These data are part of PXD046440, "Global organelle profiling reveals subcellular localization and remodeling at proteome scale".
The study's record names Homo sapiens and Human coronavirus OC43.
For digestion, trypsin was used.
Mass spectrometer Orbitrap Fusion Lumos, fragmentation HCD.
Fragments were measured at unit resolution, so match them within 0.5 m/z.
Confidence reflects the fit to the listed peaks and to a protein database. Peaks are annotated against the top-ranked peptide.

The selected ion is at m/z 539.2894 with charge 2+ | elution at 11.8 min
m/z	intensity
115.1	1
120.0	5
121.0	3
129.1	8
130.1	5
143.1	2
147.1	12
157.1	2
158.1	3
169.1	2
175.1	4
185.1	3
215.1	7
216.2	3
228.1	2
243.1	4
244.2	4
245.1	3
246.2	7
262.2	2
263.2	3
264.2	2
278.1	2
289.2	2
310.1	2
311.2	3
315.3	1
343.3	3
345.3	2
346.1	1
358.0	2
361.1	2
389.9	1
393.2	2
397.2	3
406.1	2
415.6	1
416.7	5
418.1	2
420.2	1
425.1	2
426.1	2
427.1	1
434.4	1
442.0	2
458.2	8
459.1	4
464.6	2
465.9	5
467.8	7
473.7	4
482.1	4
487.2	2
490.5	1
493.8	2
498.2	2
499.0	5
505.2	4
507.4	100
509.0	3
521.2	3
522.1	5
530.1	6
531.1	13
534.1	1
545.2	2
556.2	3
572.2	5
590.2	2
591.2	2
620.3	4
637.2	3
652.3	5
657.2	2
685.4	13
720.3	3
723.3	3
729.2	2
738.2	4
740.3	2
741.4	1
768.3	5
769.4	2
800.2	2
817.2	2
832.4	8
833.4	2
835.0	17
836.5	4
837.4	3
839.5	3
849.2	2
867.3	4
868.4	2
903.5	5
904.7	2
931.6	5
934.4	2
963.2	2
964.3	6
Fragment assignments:
y1 147.1
b2 244.2
y2 246.2
y3 393.2
b4 458.2
precursor-NH3 2+ 531.1
b6 572.2
y6 620.3
b7 685.4
b8 832.4
b8 isotope 833.4
b9 931.6
Candidate peptides:
* RSVDGGLM[+15.9949]VK (prob. 99%)
Monoisotopic mass: 1076.5648 Da | Bonds covered: 6 of 9 | Protein match: Afadin (AFDN, P55196) | Protein positions: 511-520 | Species: Homo sapiens | Precursor neutral mass: 1076.564 Da